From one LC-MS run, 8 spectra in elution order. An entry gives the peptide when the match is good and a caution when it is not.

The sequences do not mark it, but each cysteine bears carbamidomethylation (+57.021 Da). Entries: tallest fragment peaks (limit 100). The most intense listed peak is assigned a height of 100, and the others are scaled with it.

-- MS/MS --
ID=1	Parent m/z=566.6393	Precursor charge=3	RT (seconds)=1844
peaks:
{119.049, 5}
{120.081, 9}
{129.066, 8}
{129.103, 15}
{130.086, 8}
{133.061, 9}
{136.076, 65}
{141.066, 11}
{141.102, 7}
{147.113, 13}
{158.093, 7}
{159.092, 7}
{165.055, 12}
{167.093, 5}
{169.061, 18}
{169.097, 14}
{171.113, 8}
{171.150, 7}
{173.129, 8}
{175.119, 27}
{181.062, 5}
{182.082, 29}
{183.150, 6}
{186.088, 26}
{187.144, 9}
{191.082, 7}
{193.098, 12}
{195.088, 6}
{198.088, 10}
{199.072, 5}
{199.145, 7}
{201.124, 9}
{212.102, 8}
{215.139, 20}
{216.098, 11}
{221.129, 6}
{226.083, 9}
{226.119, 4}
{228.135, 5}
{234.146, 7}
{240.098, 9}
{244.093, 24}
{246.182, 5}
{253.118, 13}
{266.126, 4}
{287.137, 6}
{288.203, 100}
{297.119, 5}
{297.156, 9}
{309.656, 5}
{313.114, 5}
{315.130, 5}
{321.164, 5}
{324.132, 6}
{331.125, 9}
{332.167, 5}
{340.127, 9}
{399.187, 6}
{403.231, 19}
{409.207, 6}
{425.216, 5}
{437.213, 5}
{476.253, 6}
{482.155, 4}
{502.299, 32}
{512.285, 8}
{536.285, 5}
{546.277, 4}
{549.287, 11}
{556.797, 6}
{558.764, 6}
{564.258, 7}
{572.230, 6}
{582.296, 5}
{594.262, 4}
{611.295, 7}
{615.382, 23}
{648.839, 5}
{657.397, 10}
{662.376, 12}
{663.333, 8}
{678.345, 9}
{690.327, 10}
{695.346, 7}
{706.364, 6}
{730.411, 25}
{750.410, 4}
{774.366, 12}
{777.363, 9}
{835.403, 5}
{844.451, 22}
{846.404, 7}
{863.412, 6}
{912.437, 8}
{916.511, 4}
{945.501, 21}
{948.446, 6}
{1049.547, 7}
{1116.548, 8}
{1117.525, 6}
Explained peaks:
147.113: y1 +K
246.182: y2 +V
512.285: y4 +HE
706.364: y6 +GH
835.403: y7 +E
437.213: b4
536.285: b5 +V
750.410: b7 +LT
1049.547: b10 +IEG
129.103: y1-H2O
130.086: y1-NH3
409.207: y7-H2O++
215.139: a2
Match: LEGHVLTIEGHHEVK
Confidence in the match: high
Calculated monoisotopic mass: 1696.8897 Da
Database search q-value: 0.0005

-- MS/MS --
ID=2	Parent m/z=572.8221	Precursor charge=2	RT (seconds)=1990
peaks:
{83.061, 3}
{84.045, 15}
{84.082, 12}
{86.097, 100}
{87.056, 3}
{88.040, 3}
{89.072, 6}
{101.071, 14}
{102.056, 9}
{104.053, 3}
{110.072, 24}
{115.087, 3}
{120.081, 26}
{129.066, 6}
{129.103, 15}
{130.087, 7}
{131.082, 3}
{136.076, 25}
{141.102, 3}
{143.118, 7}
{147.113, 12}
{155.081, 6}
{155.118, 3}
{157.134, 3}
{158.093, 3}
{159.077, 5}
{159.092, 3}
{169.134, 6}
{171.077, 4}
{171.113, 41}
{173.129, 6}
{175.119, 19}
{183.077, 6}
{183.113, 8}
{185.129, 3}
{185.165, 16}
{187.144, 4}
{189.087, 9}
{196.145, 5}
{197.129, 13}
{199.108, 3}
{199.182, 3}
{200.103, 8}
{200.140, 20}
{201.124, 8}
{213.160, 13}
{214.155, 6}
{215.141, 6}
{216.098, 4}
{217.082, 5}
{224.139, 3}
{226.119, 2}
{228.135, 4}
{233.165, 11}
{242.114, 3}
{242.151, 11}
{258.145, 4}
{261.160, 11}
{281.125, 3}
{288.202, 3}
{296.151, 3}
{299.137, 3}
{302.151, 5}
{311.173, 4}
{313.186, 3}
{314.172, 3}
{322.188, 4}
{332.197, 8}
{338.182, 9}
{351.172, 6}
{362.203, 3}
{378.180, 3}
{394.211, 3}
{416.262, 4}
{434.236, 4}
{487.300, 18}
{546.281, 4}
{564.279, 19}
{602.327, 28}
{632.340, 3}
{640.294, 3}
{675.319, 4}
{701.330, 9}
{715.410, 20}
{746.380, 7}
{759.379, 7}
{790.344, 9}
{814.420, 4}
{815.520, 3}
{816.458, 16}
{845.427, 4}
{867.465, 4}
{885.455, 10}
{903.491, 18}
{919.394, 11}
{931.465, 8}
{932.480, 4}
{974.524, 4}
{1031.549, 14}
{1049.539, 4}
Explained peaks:
175.119: y1 +R
288.202: y2 +L
416.262: y3 +Q
487.300: y4 +A
602.327: y5 +D
715.410: y6 +I
816.458: y7 +T
903.491: y8 +S
974.524: y9 +A
1031.549: y10 +G
171.113: b2 +LG
242.151: b3 +A
158.093: y1-NH3
224.139: b3-H2O
311.173: b4-H2O
143.118: a2
214.155: a3
216.098: int. GAS
313.186: int. AQL
84.045: Imm-Q-NH3
86.097: Imm-L/I
88.040: Imm-D
101.071: Imm-Q
Match: LGASTIDAQLR
Confidence in the match: very high
Calculated monoisotopic mass: 1143.6248 Da
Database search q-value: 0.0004

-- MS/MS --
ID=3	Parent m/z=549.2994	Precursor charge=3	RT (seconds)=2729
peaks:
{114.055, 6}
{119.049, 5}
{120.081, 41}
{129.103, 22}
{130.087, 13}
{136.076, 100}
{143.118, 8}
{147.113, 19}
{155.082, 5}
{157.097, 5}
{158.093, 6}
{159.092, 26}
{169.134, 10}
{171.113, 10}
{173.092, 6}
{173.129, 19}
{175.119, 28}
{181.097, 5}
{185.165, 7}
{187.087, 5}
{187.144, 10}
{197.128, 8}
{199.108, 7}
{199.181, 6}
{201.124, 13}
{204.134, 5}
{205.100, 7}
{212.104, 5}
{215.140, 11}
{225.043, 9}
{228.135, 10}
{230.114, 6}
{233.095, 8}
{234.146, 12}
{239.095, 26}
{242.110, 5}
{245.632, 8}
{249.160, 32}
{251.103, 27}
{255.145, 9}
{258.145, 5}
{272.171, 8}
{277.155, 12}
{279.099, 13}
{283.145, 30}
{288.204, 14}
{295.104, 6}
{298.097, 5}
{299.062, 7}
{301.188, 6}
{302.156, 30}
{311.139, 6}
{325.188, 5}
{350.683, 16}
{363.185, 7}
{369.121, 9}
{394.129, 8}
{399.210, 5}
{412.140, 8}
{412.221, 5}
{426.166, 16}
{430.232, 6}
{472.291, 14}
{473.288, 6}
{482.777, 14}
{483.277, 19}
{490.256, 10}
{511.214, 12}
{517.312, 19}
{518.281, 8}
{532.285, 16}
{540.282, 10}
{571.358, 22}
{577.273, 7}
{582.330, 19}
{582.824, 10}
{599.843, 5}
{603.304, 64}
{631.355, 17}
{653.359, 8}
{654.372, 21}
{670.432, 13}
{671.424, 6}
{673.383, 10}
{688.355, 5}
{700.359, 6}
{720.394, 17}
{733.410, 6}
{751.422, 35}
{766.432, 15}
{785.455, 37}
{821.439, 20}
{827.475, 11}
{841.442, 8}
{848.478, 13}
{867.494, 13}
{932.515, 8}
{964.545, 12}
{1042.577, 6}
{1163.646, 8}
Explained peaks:
175.119: y1 +R
532.285: y5
631.355: y6 +V
827.475: y8 +PV
233.095: b2 +TM
158.093: y1-NH3
205.100: a2
Match: TMINLNEPVVNSGVR picked at isotope +3
Confidence in the match: moderate

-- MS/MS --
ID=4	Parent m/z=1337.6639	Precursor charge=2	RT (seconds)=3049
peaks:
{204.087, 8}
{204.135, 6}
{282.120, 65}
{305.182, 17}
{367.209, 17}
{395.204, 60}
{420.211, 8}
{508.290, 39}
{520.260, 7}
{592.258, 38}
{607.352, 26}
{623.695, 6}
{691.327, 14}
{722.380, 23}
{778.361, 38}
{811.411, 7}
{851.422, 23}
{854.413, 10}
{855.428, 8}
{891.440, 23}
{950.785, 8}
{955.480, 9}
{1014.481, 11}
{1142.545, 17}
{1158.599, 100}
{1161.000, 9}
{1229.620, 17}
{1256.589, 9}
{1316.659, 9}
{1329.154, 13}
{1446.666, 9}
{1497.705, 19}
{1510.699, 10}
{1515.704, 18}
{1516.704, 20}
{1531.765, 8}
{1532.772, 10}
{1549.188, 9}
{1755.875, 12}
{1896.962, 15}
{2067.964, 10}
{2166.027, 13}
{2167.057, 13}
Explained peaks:
204.135: y2 +GK
305.182: y3 +T
420.211: y4 +D
592.258: y6 +GD
691.327: y7 +V
778.361: y8 +S
891.440: y9 +L
1158.599: y12 +PGI
1229.620: y13 +A
1316.659: y14 +S
1531.765: y16 +NT
2166.027: y21
282.120: b3 +SGH
395.204: b4 +I
508.290: b5 +I
607.352: b6 +V
722.380: b7 +D
851.422: b8 +E
1014.481: b9 +Y
1142.545: b10 +Q
1256.589: b11 +N
1515.704: b14 +TSA
1497.705: b14-H2O
367.209: a4
1516.704: b14 13C
1532.772: y16 13C
Match: SGHIIVDEYQNTSAPGILSVGDDTGK picked at isotope +1
Confidence in the match: very high
Calculated monoisotopic mass: 2672.2930 Da
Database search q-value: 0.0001

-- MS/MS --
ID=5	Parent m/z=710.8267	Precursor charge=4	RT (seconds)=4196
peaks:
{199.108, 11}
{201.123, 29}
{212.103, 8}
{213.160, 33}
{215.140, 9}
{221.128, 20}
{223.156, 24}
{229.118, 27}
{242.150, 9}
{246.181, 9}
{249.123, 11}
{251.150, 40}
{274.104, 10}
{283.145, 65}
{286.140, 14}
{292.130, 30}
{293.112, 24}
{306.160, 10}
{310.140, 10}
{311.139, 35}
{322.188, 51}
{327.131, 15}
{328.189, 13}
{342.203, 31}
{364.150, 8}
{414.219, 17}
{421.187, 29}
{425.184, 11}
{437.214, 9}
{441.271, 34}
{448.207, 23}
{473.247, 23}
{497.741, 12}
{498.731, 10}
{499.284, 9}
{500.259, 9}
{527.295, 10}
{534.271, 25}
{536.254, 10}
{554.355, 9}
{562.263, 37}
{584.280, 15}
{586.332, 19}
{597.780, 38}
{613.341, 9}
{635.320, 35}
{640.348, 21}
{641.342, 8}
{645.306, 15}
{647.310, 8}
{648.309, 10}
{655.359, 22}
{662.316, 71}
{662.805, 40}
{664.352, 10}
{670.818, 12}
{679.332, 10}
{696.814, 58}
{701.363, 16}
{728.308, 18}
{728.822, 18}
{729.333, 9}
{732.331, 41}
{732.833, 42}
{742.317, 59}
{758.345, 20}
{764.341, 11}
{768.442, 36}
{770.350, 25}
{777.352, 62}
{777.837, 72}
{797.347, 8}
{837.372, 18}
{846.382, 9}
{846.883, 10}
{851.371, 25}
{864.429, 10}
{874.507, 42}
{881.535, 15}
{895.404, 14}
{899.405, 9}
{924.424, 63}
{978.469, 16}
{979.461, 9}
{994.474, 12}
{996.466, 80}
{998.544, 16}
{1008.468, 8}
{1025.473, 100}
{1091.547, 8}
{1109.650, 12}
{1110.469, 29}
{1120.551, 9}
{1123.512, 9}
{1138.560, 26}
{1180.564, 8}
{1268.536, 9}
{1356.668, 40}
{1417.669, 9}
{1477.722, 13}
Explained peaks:
421.187: y3 +MDR
534.271: y4 +L
777.352: y6 +DQ
924.424: y7 +F
1025.473: y8 +T
1138.560: y9 +I
1356.668: y11 +AF
251.150: b2 +HL
758.345: b6
895.404: b7 +H
448.207: b7++
994.474: b8 +V
497.741: b8++
1123.512: b9 +E
562.263: b9++
597.780: b10++ +A
742.317: b12++ +EC
777.837: b13++ +A
851.371: b14++ +F
645.306: y5-NH3
1120.551: y9-H2O
899.405: b15-NH3++
223.156: a2
364.150: int. TFD
437.214: int. HVEA
Match: HLSEYQHVEAECAFITFDQLMDR picked at isotope +1
Confidence in the match: very high
Calculated monoisotopic mass: 2838.2742 Da
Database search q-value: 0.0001

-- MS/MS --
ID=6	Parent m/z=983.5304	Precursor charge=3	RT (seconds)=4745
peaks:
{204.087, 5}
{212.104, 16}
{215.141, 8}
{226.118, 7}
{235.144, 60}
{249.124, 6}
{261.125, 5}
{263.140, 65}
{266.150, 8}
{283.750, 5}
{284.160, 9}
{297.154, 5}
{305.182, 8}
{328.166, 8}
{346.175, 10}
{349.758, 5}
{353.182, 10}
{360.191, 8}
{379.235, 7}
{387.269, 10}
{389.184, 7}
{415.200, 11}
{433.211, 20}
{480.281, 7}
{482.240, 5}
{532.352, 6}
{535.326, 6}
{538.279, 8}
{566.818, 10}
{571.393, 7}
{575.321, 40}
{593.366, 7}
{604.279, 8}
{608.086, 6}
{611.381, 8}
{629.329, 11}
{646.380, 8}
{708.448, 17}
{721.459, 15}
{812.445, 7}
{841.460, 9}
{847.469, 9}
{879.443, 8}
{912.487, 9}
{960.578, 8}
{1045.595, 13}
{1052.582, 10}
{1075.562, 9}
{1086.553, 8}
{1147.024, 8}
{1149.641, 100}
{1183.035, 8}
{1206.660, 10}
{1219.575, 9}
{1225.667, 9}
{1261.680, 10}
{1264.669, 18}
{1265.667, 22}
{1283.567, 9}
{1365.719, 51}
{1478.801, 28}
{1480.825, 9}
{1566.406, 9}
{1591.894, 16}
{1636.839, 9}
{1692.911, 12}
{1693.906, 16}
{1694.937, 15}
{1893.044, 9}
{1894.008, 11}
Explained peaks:
387.269: y3 +LVR
571.393: y5 +AL
708.448: y6 +H
1052.582: y9 +TNE
1149.641: y10 +P
575.321: y10++
1264.669: y11 +D
1365.719: y12 +T
1478.801: y13 +I
1591.894: y14 +L
1692.911: y15 +T
1893.044: y17 +SI
263.140: b2 +VY
566.818: y10-NH3++
235.144: a2
215.141: int. IT
249.124: int. TF
261.125: int. YP
266.150: int. SPV-H2O
284.160: int. SPV
328.166: int. PTF-H2O
346.175: int. PTF
433.211: int. PTFS
611.381: int. PVSITL
629.329: int. PTFSPV
1265.667: y11 13C
1693.906: y15 13C
Match: VYYPTFSPVSITLITDPTNEHALLVR picked at isotope +2
Confidence in the match: high
Calculated monoisotopic mass: 2945.5539 Da
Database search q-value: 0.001

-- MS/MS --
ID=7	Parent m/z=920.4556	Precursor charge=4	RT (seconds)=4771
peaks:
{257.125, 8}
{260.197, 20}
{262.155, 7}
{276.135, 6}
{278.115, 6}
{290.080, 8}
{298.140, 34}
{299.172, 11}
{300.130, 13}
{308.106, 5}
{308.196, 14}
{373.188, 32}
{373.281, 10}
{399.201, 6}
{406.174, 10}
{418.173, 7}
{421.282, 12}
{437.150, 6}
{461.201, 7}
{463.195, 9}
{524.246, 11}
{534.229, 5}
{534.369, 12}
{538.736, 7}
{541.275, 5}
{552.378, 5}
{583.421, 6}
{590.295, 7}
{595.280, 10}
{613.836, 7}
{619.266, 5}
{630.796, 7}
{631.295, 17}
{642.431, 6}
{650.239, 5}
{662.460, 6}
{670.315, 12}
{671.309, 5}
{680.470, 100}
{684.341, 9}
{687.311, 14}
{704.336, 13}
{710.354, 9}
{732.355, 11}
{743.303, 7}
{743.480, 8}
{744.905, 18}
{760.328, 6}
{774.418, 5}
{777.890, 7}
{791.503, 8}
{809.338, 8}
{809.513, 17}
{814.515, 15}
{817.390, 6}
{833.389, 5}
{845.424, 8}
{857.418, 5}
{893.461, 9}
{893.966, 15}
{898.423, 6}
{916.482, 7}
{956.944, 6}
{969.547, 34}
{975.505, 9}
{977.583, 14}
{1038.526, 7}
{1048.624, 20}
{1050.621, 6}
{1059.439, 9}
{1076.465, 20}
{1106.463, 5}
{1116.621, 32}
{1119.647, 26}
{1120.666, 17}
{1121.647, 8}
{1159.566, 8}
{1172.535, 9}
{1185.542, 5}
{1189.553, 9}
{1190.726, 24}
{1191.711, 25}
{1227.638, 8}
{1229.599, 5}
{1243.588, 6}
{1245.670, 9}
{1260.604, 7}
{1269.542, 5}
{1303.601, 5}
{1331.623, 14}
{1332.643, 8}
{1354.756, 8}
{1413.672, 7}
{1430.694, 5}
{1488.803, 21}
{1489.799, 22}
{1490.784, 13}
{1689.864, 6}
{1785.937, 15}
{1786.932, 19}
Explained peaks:
260.197: y2 +LK
373.281: y3 +I
583.421: y5 +PL
680.470: y6 +P
809.513: y7 +E
969.547: y8 +C
1116.621: y9 +F
1488.803: y12 +PFQ
744.905: y12++
1785.937: y15 +PAE
893.461: y15++
299.172: b3 +GLQ
541.275: b5 +QN
704.336: b6 +Y
1076.465: b9 +QDE
1189.553: b10 +I
1260.604: b11 +A
1331.623: b12 +A
1430.694: b13 +V
791.503: y7-H2O
1227.638: y10-NH3
613.836: y10-H2O++
524.246: b5-NH3
687.311: b6-NH3
1059.439: b9-NH3
1172.535: b10-NH3
1413.672: b13-NH3
298.140: int. PAE
300.130: int. GNQ
308.196: int. PPL
373.188: int. PFQ
399.201: int. VGNQ
406.174: int. QNY
421.282: int. PPLI
437.150: int. FCE
461.201: int. YPAE
463.195: int. GNQY
534.229: int. QQNY
534.369: int. PPLIL
893.966: y15++ 13C
1489.799: y12 13C
1786.932: y15 13C
Match: GLQQNYQDEIAAVGNQYPAEPFQFCEPPLILK picked at isotope +1
Confidence in the match: moderate
Close rivals: GLQQNYQDEIAAVGN[+0.9840]QYPAEPFQFCEPPLILK (very low); GLQQNYQDEIAAVGNQYPAEPFQ[+0.9840]FCEPPLILK (very low)

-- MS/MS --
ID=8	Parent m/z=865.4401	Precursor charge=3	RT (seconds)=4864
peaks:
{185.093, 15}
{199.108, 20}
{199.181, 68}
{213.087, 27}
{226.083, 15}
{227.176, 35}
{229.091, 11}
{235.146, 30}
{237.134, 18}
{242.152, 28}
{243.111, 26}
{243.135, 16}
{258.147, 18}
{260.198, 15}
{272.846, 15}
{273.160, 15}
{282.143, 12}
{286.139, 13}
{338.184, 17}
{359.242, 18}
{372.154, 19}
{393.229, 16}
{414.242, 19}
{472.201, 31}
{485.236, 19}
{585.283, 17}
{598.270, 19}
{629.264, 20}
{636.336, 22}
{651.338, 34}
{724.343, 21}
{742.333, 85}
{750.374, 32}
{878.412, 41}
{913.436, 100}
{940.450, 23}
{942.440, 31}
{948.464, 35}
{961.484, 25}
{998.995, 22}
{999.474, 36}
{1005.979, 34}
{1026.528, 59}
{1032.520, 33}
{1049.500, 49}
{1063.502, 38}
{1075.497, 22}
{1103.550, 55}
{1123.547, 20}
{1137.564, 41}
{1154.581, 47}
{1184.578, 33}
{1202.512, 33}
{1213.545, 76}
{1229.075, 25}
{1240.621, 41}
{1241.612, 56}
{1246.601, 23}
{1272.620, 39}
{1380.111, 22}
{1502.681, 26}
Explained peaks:
260.198: y2 +LK
636.336: y5 +NFD
750.374: y6 +N
913.436: y7 +Y
1026.528: y8 +L
1154.581: y9 +Q
237.134: b2 +VH
338.184: b3 +T
629.264: b5 +MC
742.333: b6 +L
940.450: b8 +PT
1213.545: b11 +TGD
1137.564: y9-NH3
598.270: b11-H2O++
286.139: int. GDL
472.201: int. PTTGD
Match: VHTMCLPTTGDLLQLYNNFDLK picked at isotope +1
Confidence in the match: high
Calculated monoisotopic mass: 2592.2716 Da
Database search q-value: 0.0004

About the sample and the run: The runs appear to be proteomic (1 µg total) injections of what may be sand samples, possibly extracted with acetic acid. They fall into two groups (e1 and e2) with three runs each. The enzyme used for digestion was trypsin. The spectra were recorded with HCD fragmentation.